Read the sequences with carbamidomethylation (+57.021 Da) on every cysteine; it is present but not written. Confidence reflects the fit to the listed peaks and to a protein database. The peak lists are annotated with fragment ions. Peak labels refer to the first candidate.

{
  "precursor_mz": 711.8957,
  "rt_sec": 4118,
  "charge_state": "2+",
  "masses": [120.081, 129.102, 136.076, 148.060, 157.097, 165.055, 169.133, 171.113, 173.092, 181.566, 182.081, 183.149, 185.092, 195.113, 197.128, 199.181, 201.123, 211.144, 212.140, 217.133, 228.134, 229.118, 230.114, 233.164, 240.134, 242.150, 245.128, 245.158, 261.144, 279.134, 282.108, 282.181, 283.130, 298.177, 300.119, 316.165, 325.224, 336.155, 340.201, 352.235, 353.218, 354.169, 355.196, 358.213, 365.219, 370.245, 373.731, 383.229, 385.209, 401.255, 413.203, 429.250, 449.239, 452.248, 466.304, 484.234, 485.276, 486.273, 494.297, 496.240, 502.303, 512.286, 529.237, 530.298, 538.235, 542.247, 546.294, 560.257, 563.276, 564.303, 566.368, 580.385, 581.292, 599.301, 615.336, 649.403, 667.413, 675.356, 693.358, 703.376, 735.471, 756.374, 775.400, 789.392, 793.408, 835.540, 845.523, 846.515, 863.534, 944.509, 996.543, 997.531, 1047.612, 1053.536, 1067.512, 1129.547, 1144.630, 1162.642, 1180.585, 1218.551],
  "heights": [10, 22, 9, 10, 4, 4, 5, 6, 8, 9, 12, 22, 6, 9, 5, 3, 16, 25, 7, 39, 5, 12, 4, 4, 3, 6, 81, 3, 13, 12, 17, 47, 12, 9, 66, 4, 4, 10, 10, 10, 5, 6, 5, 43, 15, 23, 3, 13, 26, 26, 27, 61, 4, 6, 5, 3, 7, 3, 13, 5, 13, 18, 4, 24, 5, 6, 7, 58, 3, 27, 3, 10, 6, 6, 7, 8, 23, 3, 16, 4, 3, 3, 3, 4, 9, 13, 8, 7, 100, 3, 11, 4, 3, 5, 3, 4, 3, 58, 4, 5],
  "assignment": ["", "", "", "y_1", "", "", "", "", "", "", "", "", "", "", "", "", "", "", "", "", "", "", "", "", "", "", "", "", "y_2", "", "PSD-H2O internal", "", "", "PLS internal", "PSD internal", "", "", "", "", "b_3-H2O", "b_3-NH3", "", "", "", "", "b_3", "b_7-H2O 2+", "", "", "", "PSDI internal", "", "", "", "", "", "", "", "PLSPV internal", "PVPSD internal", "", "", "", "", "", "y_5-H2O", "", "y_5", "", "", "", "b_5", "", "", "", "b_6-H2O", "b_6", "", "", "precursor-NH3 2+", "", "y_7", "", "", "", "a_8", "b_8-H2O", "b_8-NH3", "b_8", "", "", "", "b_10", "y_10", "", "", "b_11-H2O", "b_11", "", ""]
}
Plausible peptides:
* KLQPLSPVPSDIE - confident
Formula: C64H107N15O21
Calculated mass: 1421.7766 Da
Precursor error: +0.2 ppm
Share of listed intensity explained: 37%
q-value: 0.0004
Protein match: Monofunctional C1-tetrahydrofolate synthase, mitochondrial (MTHFD1L, Q6UB35)
Residues: 352-364
Precursor neutral mass: 1421.777 Da
Order not shown by the fragments: K1-Q3, P4-L5, P7-V8, P9-S10

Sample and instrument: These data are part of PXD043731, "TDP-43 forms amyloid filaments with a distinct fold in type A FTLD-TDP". Taxon: Homo sapiens. The digestion used chymotrypsin. The measurements used Orbitrap Eclipse as the mass spectrometer and HCD for fragmentation.